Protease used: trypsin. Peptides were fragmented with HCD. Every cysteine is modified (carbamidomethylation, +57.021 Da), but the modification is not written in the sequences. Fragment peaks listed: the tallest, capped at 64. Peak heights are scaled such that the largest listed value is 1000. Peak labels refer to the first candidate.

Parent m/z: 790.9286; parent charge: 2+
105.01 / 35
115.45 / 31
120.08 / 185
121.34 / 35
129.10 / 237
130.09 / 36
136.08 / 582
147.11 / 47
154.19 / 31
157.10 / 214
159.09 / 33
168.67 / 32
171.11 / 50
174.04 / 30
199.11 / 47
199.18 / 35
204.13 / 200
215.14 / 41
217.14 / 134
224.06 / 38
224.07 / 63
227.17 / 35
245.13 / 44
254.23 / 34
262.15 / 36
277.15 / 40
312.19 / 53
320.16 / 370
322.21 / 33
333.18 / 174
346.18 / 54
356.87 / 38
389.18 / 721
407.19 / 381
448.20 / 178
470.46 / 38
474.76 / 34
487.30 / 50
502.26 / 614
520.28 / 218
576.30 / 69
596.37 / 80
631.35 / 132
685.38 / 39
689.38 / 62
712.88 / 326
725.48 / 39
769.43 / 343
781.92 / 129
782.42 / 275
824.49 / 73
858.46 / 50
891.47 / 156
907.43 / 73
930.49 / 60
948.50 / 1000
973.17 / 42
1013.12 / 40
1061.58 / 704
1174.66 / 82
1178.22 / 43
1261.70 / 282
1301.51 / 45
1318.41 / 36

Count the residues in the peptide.
14 amino acid residues.

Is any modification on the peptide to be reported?
Yes, it has carbamylation on the N-terminus.

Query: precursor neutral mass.
It is 1579.843 Da, since (m/z − 1.00728) × 2 gives that value.

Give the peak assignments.
a1 = 129.10 | y1-NH3 = 130.09 | immonium Y = 136.08 | y1 = 147.11 | b1 = 157.10 | internal LG = 171.11 | internal IL-CO = 199.18 | y2 = 204.13 | internal TL = 215.14 | internal IL = 227.17 | b2 = 320.16 | y3 = 333.18 | b3-H2O = 389.18 | b3 = 407.19 | y4 = 448.20 | b4-H2O = 502.26 | b4 = 520.28 | y5 = 576.30 | y12++ = 631.35 | y6 = 689.38 | y13++ = 712.88 | p-H2O++ = 781.92 | p-NH3++ = 782.42 | y8 = 891.47 | y9-H2O = 930.49 | y9 = 948.50 | y10 = 1061.58 | y11 = 1174.66 | y12 = 1261.70

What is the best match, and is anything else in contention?
(carb)-LYSILGTTLKDEGK
Estimated confidence: firm, 99%

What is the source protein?
WD repeat-containing protein 1 (WDR1, O75083), residues 471 to 484.